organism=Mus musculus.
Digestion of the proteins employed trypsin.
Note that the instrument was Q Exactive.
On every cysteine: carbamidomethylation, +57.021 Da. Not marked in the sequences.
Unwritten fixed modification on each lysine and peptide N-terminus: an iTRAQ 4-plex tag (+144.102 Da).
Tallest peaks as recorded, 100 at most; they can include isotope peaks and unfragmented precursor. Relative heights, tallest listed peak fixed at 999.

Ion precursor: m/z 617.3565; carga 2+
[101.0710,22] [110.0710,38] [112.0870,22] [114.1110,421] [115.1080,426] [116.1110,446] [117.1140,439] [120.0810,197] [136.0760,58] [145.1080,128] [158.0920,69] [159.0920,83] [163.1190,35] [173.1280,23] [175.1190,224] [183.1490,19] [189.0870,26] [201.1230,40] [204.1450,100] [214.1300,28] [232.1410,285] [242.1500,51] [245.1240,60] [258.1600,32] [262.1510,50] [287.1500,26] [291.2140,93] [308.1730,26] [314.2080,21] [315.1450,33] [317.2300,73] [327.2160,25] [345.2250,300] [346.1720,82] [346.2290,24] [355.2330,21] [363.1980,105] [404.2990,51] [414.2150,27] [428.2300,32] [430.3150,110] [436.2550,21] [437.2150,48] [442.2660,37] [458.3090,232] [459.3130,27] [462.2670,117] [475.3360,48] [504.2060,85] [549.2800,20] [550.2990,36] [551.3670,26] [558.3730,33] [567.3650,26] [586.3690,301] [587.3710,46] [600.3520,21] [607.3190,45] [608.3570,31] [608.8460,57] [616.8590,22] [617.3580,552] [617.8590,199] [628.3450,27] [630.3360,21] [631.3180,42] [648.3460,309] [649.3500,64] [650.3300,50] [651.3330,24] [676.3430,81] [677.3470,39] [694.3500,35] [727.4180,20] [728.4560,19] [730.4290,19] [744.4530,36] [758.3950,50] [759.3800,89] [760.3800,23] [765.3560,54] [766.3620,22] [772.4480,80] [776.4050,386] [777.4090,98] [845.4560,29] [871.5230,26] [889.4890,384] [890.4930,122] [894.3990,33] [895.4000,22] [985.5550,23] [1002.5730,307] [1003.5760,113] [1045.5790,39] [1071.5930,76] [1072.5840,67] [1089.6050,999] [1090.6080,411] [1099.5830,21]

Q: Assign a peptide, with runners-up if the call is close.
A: SLLQWVTSR, very strong

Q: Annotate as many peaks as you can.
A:
101.0710: imm. Q
112.0870: imm. R-NH3
114.1110: reporter
115.1080: reporter
116.1110: reporter
117.1140: reporter
145.1080: whole tag
158.0920: y1-NH3
159.0920: imm. W
173.1280: internal VT-CO
175.1190: y1
189.0870: internal TS
201.1230: internal VT
204.1450: a1
232.1410: b1
242.1500: internal LQ
245.1240: y2-NH3
262.1510: y2
287.1500: internal QW-CO
315.1450: internal QW
317.2300: a2
327.2160: b2-H2O
345.2250: b2
346.1720: y3-NH3
346.2290: b2 13C
355.2330: internal LLQ
363.1980: y3
414.2150: internal QWV
428.2300: internal LQW
430.3150: a3
458.3090: b3
459.3130: b3 13C
462.2670: y4
558.3730: a4
586.3690: b4
587.3710: b4 13C
608.3570: precursor-H2O^2+
608.8460: precursor-NH3^2+
617.3580: precursor^2+
617.8590: precursor^2+ 13C
630.3360: y5-H2O
631.3180: y5-NH3
648.3460: y5
649.3500: y5 13C
744.4530: a5
758.3950: y6-H2O
759.3800: y6-NH3
760.3800: y6-NH3 13C
772.4480: b5
776.4050: y6
777.4090: y6 13C
871.5230: b6
889.4890: y7
890.4930: y7 13C
985.5550: y8-NH3
1002.5730: y8
1003.5760: y8 13C

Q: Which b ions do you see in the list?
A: b1, b2, b3, b4, b5 and b6.

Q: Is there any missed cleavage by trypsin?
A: No missed sites.